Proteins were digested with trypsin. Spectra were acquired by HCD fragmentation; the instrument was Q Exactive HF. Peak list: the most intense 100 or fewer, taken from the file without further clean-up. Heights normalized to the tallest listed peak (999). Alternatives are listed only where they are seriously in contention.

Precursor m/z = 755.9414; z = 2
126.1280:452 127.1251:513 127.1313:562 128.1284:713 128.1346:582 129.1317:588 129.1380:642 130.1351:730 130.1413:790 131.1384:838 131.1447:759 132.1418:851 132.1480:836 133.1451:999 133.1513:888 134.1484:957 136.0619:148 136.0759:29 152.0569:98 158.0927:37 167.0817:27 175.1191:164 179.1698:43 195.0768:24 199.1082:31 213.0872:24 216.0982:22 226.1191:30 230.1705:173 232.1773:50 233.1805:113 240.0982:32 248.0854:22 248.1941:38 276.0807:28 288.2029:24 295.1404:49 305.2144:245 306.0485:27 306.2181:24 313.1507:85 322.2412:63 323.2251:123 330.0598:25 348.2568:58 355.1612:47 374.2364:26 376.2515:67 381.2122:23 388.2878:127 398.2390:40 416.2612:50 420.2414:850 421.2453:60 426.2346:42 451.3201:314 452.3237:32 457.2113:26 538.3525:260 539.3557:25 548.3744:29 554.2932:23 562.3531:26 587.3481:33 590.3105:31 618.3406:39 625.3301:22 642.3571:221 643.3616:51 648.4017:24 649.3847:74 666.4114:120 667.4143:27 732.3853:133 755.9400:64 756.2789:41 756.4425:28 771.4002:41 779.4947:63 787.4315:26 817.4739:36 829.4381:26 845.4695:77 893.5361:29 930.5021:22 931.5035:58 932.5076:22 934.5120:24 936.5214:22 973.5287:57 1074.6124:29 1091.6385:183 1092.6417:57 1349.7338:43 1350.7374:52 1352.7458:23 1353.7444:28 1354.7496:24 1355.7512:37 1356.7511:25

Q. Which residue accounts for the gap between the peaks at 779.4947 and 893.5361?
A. Peak-to-peak difference 114.0414; matches asparagine (N), residue mass 114.0429.

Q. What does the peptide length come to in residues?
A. Peptide length = 8 residues.

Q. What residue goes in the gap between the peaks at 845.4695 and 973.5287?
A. Spacing 128.0592 -> glutamine (Q), residue mass 128.0586.

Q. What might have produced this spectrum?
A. [+304.2071]-DPTNIQSK[+304.2071] [very high, 99%]

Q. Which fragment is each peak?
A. reporter 126.13, reporter 127.13, reporter 127.13, reporter 128.13, reporter 128.13, reporter 129.13, reporter 129.14, reporter 130.14, reporter 130.14, reporter 131.14, reporter 131.14, reporter 132.14, reporter 132.15, reporter 133.15, reporter 133.15, reporter 134.15, int PTN-H2O 295.14, cleaved tag 305.21, cleaved tag iso1 306.22, int PTN 313.15, b1 420.24, b1 iso1 421.25, int PTNI 426.23, y1 451.32, y1 iso1 452.32, y2 538.35, y2 iso1 539.36, int PTNIQ 554.29, b3 618.34, y3-H2O 648.40, y3-NH3 649.38, y3 666.41, y3 iso1 667.41, b4 732.39, precursor++ 755.94, precursor++ iso1 756.44, y4 779.49, a5 817.47, b5 845.47, y5 893.54, b6 973.53, y7-NH3 1074.61, y7 1091.64, y7 iso1 1092.64

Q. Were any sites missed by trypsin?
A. No site was missed.

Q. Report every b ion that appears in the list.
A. b1, b3, b4, b5 and b6.

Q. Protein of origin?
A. Spectrin alpha chain, non-erythrocytic 1 (Sptan1, P16546), residues 1581 to 1588.

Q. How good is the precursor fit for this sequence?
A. Theoretical m/z 755.9397; mass error +2.3 ppm.